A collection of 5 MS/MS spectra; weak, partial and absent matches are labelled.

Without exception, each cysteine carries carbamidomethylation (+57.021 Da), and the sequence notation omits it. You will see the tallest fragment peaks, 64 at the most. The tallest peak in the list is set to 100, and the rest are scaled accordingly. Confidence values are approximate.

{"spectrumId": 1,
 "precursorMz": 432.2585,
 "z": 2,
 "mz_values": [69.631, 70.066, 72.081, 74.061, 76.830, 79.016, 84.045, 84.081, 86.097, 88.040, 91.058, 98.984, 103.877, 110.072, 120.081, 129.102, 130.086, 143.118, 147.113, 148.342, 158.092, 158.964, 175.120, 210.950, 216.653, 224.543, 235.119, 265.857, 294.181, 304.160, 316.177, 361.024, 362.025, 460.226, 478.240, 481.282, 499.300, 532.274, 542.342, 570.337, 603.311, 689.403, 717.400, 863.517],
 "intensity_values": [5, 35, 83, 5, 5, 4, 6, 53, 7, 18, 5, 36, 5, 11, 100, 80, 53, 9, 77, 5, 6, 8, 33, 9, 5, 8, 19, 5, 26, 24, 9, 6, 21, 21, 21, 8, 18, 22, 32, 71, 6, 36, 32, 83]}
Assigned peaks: no ion series assigned
Sequence: no reliable match

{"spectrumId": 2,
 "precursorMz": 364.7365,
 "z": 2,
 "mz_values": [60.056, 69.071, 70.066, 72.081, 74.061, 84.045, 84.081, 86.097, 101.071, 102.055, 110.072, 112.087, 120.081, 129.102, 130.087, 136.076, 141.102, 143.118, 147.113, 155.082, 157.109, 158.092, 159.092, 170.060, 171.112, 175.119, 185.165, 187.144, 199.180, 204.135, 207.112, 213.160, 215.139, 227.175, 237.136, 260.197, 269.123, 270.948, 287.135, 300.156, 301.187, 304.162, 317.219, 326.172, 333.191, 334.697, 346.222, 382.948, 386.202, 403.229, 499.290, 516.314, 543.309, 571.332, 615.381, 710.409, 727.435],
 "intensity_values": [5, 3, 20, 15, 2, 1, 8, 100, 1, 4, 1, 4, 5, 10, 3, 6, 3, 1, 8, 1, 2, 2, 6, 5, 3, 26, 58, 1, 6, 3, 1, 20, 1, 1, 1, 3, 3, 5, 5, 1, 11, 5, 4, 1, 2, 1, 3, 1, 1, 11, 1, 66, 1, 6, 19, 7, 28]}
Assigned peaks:
147.113: y1 +K
260.197: y2 +L
516.314: y5 +NAA
615.381: y6 +V
213.160: b2 +LV
129.102: y1-H2O
130.087: y1-NH3
499.290: y5-NH3
185.165: a2
72.081: immonium V
84.081: immonium K-NH3
86.097: immonium L/I
Sequence: LVNAALK (weak, 50%) or another sequence or form (weak, 50%)

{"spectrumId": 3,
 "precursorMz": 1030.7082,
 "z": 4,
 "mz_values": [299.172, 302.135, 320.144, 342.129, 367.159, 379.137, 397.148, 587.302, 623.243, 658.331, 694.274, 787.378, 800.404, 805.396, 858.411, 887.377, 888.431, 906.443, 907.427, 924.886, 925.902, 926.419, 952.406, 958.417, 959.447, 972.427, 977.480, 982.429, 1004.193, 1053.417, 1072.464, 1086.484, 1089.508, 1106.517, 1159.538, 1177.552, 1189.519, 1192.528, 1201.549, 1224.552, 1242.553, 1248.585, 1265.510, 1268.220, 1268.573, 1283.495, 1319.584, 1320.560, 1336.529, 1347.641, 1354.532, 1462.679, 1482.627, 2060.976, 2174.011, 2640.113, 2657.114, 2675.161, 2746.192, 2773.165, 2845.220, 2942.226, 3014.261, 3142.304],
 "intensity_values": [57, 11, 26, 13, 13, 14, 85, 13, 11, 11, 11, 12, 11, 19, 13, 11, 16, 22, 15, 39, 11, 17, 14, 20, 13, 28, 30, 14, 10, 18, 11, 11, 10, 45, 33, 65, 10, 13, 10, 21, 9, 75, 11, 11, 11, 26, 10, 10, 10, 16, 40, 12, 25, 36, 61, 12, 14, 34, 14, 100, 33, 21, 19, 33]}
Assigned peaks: no ion series assigned
Sequence: none found

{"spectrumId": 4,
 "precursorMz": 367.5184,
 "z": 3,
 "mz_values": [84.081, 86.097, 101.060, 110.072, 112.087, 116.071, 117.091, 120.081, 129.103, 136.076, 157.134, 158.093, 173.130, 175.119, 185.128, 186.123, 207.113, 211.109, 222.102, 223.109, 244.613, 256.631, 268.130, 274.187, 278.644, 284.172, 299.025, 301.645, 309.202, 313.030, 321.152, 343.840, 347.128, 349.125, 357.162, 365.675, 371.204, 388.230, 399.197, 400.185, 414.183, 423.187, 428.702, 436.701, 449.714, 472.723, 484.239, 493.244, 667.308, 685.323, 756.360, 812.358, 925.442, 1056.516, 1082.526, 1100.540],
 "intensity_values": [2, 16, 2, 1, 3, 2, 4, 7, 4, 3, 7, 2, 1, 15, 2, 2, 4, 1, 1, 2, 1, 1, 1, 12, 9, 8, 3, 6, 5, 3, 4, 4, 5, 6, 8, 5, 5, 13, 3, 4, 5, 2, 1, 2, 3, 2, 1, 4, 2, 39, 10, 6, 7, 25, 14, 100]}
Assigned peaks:
175.119: y1 +R
301.645: y6 2+
365.675: y7 2+ +Q
186.123: b2 +KG
371.204: b4 +GQ
278.644: b6 2+ +QG
158.093: y1-NH3
357.162: y7-NH3 2+
1100.540: precursor
84.081: immonium K-NH3
112.087: immonium R-NH3
Sequence: KGGQQGPSADR (weak, 40%) or another sequence or form (weak, 60%)

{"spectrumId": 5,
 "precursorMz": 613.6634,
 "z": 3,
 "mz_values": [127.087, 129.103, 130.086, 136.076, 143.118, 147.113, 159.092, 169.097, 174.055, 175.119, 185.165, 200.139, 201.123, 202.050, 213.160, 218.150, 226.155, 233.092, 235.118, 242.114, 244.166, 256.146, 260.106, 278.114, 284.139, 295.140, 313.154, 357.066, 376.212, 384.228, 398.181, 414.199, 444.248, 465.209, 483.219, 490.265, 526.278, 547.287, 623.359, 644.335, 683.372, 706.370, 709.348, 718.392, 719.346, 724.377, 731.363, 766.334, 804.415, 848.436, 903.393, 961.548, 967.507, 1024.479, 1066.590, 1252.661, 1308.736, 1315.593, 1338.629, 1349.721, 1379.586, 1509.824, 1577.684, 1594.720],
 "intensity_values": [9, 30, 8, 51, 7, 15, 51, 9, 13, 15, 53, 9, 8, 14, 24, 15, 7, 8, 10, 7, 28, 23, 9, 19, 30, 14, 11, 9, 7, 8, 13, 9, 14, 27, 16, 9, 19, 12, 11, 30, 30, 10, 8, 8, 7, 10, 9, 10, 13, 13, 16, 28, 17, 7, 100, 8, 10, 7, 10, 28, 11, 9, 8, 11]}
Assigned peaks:
147.113: y1 +K
218.150: y2 +A
444.248: y4 +PE
683.372: y7 +PAA
1066.590: y11
1252.661: y12 +W
1349.721: y13 +P
213.160: b2 +LV
490.265: b4 +YN
129.103: y1-H2O
130.086: y1-NH3
200.139: y2-H2O
201.123: y2-NH3
185.165: a2
384.228: int. PSAK
398.181: int. NPW
136.076: immonium Y
159.092: immonium W
Sequence: LVYNPWPSAKPAAPEAK (strong, 95%)

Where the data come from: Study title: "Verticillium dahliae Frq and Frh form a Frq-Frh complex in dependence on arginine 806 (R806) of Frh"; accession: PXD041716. The analysed material came from Verticillium dahliae JR2. The proteins underwent trypsin digestion. Spectra were acquired on Q Exactive HF. These are deconvoluted peaks, so an ion of higher charge, the precursor included, can appear at its 1+ m/z.